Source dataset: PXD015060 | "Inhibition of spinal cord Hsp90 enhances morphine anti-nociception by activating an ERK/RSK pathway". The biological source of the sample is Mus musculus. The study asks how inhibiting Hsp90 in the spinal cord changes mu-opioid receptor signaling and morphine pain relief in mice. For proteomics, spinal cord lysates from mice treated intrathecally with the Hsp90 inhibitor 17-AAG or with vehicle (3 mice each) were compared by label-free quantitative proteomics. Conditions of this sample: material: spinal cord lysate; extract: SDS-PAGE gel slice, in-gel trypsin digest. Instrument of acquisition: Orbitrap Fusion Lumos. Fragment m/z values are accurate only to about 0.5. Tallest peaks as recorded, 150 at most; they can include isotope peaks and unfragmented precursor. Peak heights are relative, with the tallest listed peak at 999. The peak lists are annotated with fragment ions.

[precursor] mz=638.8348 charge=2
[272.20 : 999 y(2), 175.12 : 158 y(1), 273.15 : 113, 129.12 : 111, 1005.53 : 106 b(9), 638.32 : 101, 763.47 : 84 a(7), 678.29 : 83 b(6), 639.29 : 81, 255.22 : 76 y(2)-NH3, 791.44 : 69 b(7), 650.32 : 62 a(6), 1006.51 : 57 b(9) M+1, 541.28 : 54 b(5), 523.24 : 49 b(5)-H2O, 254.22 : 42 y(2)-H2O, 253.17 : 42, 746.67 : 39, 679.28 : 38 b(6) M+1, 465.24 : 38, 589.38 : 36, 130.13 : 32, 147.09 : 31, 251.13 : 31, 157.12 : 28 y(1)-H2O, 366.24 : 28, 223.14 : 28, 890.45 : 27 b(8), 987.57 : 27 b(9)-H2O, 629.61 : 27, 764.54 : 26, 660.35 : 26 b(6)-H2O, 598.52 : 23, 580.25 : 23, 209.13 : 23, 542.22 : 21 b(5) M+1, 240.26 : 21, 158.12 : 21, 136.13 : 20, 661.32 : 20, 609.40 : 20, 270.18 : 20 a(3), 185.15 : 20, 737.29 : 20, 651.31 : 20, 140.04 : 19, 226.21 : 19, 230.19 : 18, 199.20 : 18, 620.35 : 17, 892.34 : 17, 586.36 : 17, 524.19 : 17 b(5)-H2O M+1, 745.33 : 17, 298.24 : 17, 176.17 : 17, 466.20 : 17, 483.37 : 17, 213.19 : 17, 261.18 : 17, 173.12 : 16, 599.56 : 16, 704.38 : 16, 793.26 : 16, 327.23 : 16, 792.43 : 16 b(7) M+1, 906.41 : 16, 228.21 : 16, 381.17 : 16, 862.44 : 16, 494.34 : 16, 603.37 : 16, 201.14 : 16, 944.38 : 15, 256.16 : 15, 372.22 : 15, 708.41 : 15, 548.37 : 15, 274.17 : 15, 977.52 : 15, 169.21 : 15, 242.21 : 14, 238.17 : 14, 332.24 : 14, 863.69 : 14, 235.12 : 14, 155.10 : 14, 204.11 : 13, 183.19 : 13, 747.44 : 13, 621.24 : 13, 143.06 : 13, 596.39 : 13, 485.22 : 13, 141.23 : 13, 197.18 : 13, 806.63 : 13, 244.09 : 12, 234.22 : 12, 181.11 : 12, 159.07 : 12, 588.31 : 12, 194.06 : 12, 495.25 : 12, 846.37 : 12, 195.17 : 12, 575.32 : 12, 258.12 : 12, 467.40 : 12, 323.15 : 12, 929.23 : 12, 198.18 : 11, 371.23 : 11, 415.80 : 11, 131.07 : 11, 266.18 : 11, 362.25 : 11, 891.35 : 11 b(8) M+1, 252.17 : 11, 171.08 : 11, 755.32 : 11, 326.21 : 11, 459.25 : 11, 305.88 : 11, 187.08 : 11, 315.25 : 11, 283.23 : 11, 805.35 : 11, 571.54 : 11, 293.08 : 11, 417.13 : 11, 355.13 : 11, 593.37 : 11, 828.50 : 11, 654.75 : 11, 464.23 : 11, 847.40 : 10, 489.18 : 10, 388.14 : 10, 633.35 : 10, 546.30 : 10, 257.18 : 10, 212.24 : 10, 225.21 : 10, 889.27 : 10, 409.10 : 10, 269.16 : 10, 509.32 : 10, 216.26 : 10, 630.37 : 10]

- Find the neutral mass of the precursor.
  M = (m/z − 1.00728) × 2 = 1275.655 Da.

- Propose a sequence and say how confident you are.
    [-17.0265]-QSVKDHIVDPR: 99%

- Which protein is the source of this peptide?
  Neurofascin (Nfasc, Q810U3), residues 46 to 56.

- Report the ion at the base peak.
  You are looking at y(2) at m/z 272.20, which corresponds to the last 2 residues (PR), charge 1+.